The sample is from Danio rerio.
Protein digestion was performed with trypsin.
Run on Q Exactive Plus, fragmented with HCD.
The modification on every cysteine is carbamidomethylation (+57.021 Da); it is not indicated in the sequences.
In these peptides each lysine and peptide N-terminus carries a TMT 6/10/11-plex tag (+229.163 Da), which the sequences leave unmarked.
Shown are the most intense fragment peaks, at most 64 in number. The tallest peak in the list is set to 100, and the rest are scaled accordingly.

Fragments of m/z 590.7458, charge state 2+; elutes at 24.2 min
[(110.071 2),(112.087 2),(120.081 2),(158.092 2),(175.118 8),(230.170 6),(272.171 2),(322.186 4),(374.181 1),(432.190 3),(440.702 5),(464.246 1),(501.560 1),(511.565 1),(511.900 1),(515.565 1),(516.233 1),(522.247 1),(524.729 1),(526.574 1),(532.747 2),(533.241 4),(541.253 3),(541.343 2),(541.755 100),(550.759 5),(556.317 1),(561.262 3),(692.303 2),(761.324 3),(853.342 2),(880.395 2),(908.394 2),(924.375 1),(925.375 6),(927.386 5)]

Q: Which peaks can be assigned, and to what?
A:
175.118	y1 +R
322.186	y2 +F
561.262	b3 +GCN
692.303	b4 +M
158.092	y1-NH3
522.247	y4-H3PO4
761.324	b5-H3PO4
908.394	b6-H3PO4
541.755	p-H3PO4(2+)
112.087	imm(R-NH3)
120.081	imm(F)
230.170	intact tag

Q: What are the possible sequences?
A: GCNMS[+79.9663]FR - confident

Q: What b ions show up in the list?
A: b3 and b4.